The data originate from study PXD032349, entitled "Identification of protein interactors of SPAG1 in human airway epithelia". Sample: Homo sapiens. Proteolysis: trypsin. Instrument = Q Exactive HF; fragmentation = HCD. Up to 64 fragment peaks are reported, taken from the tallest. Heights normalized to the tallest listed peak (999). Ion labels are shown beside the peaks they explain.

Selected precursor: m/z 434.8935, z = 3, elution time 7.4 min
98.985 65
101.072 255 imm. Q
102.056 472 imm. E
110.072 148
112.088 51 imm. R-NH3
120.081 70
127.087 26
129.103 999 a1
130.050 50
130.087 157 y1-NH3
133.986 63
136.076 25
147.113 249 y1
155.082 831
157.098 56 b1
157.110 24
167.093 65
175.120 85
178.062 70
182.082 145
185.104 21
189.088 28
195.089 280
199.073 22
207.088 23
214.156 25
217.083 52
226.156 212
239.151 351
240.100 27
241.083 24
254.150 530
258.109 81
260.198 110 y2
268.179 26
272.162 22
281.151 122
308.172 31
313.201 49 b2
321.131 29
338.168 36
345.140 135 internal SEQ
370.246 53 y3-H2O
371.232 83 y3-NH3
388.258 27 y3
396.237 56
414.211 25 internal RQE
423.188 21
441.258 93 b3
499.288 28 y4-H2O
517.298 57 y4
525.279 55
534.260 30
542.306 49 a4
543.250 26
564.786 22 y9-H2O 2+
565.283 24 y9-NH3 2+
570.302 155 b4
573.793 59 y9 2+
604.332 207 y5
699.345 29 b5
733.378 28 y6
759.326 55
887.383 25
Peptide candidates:
  [Carbamidomethyl]-VRQEESEQIK - 0.85
Formula: C53H91N17O21
Monoisotopic mass: 1301.6575 Da
Share of listed intensity explained: 47%
Cleavages seen: 9 of 9
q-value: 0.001
Neutral mass: 1301.659 Da